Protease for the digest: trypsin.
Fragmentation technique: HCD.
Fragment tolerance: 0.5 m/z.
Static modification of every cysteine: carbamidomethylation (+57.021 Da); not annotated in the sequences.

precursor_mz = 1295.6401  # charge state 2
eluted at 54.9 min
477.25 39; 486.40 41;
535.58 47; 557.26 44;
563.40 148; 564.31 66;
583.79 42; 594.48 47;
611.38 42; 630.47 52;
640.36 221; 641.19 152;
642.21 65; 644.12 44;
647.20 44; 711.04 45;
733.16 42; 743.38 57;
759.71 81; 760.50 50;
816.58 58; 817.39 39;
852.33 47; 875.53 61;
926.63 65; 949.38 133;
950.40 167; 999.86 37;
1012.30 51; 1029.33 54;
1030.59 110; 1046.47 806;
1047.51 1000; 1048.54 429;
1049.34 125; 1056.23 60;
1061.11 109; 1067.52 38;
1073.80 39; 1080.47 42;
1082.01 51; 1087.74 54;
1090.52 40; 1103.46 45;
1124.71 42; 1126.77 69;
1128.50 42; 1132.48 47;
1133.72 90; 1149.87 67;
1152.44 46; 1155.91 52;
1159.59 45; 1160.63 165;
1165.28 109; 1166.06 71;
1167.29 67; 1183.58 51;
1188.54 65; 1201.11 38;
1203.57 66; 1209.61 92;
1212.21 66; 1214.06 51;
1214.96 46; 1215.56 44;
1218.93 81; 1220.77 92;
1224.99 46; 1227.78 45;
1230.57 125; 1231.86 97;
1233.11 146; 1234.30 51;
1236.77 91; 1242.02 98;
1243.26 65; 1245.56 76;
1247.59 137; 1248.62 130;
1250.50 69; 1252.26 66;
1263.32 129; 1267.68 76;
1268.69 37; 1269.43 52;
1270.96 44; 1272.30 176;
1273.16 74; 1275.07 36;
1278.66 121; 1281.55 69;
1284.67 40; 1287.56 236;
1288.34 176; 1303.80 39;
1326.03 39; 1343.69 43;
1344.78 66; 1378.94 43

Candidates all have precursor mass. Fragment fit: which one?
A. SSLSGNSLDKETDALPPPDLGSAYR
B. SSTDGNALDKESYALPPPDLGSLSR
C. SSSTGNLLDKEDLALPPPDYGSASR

Which one? C, SSSTGNLLDKEDLALPPPDYGSASR.

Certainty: 99%
Fragment ions: 477.25 y5; 640.36 y6; 852.33 y8; 949.38 y9; 1046.47 y10; 1159.59 y11; 1230.57 y12; 647.20 b7; 875.53 b9; 1132.48 b11; 1247.59 b12; 743.38 b8-NH3; 1165.28 y22++ or b23++; 1287.56 precursor-NH3++; 1248.62 b12 M+1